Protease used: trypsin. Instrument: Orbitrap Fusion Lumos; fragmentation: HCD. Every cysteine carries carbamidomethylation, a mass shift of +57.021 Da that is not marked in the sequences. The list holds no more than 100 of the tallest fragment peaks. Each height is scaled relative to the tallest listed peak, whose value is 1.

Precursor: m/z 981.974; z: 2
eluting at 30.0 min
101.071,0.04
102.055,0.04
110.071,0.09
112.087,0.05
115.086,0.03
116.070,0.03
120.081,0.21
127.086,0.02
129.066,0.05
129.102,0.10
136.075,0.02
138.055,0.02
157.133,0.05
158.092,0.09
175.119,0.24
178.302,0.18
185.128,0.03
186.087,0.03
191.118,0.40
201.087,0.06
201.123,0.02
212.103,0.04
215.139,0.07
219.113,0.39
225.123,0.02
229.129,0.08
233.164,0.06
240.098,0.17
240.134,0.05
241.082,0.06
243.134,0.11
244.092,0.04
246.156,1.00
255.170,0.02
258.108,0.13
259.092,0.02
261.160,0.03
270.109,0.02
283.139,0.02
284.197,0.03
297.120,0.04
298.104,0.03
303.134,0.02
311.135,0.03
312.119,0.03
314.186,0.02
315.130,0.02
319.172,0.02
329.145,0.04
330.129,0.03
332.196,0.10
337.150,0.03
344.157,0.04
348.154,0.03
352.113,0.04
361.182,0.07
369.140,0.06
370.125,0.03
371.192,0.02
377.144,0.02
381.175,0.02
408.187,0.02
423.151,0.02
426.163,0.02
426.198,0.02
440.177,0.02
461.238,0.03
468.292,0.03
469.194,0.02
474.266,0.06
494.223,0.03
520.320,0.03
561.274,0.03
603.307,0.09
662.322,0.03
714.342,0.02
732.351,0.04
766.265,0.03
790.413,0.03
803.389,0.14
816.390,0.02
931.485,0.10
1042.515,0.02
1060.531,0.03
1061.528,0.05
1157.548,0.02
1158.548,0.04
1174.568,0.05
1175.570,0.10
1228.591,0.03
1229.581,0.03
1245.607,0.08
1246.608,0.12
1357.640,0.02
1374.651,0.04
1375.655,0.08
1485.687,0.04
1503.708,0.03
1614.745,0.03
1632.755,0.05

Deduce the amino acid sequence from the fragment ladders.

In neutral form, the 2+ precursor at m/z 981.974 has a mass of 1961.933 Da.

y series | from C-terminus | start H2O + H+ (19.018):
y1 175.119: +156.101 = R
y2 246.156: +71.037 = A
y3 361.182: +115.026 = D
y4 474.266: +113.084 = L/I
y5 603.307: +129.041 = E
y6 732.351: +129.044 = E
y7 803.389: +71.038 = A
y8 931.485: +128.096 = K
y9 1060.531: +129.046 = E
y10 1174.568: +114.037 = N
y11 1245.607: +71.039 = A
y12 1374.651: +129.044 = E
Mass difference, last y ion to MH+: 588.29 = a stretch that the mass alone does not identify

Take a proton (1.007) as the start and read the b series from the N-terminus:
b2 219.113: +218.106 = perhaps A + F (order unknown)
b3 332.196: +113.083 = L/I
b4 461.238: +129.042 = E

b 461.238 plus y 1374.651 differs from the neutral mass plus two protons by 128.06 = Q

These singly charged ions give only part of the sequence: {218.106}LEQEANEKAEELDAR. Mass does not tell L from I, so L stands for either.

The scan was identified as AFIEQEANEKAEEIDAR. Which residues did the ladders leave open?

218.106 = AF (calculated 218.106)
Calculated mass 1961.933 Da; observed 1961.933 Da.

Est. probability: 99%
Peaks accounted for: {"immonium Q": 101.071, "immonium E": 102.055, "immonium R-NH3": 112.087, "immonium F": 120.081, "y1-NH3": 158.092, "y1": 175.119, "AN internal": 186.087, "a2": 191.118, "EA internal": 201.087, "IE-CO internal": 215.139, "b2": 219.113, "IE-H2O internal": 225.123, "y2-NH3": 229.129, "FI-CO internal": 233.164, "EQ-H2O internal": 240.098, "EE-H2O internal": 241.082, "IE internal": 243.134, "NE internal": 244.092, "y2": 246.156, "EQ internal": 258.108, "EE internal": 259.092, "FI internal": 261.160, "EAN-H2O internal": 297.120, "QEA-H2O internal": 311.135, "AEE-H2O internal": 312.119, "b3-H2O": 314.186, "EAN internal": 315.130, "QEA internal": 329.145, "AEE internal": 330.129, "b3": 332.196, "y3-NH3": 344.157, "y3": 361.182, "IEQ internal": 371.192, "b4": 461.238, "y4": 474.266, "y5": 603.307, "y6-H2O": 714.342, "y6": 732.351, "y7": 803.389, "y8": 931.485, "y9-H2O": 1042.515, "y9": 1060.531, "y10-NH3": 1157.548, "y10": 1174.568, "y11": 1245.607, "y11 M+1": 1246.608, "y12": 1374.651, "y13-NH3": 1485.687}